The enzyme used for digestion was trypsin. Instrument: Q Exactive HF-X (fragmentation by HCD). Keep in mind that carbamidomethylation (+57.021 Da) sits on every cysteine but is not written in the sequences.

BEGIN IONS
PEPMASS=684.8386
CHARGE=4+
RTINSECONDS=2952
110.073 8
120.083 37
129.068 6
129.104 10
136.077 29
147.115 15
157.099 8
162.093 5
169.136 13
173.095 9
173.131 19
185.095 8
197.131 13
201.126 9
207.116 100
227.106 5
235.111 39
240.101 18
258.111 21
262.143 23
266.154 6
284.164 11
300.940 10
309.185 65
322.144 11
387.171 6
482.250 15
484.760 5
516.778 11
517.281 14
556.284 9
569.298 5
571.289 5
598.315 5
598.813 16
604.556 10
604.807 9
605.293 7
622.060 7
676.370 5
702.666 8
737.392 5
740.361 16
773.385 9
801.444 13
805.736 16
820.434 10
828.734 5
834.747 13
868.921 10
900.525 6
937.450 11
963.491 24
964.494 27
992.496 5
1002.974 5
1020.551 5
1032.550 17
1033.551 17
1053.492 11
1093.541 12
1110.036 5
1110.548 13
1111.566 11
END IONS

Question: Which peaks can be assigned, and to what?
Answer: imm H 110.07, imm F 120.08, y1-H2O 129.10, y1 147.12, a2 207.12, b2 235.11, y2 262.14, int. SPV-H2O 266.15, int. SPV 284.16, b3 322.14, y21++++ 604.56, y21++++ isotope 604.81, y18+++ 702.67, y19+++ 740.36, y20+++ 773.39, y21+++ 805.74, y22+++ 834.75, y15++ 868.92, y16++ 937.45, y8 992.50, y17++ 1002.97, y18++ 1053.49, y9 1093.54, y19++ 1110.04

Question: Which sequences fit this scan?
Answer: SFSPVITMHTEGNEITFTRPNDDK (secure)